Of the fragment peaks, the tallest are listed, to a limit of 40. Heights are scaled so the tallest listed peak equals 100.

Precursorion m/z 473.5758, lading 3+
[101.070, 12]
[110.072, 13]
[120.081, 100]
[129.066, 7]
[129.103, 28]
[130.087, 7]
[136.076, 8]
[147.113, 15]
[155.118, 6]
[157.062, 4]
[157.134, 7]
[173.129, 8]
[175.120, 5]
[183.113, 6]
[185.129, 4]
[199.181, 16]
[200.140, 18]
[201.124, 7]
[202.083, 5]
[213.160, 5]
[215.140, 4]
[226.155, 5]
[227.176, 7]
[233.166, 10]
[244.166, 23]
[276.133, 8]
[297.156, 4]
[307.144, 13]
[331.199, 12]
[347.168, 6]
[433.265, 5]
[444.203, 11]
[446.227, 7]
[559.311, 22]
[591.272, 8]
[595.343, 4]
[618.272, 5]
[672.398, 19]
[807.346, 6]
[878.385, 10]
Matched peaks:
120.08	immonium F
129.10	y1-H2O
199.18	int(LI-CO)
147.11	y1
307.14	y2
110.07	immonium H
444.20	y3
878.39	y7
173.13	int(SL-CO)
591.27	y4
201.12	int(SL)
130.09	y1-NH3
227.18	int(LI)
157.13	int(LA-CO)
183.11	int(SL-H2O)
807.35	y6
202.08	b2
595.34	b6-NH3
297.16	b3-H2O
185.13	int(LA)
Possible peptides:
1. NSLILATDFHC[+57.0215]K (0.99)
Modified residues: carbamidomethylation on C11 | Theoretical neutral mass: 1417.7024 Da | Precursor mass error: +2.2 ppm | Backbone bonds with an ion: 7 of 11 | Source protein: Macro domain-containing protein (HMPREF9195_02281, A0AA87TE24) | Location: 97-108 | Neutral mass: 1417.706 Da | Residues the ladder does not order: N1-S2, T7-D8
Apparently also in the isolation window: GAFLIDSPK (2+, m/z 474.27): b2 129.07, y2 244.17, b3 276.13, y3 331.20, y4 446.23, y5 559.31, y6 672.40

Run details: Enzyme used for proteolysis: trypsin. The measurements were made on Q Exactive.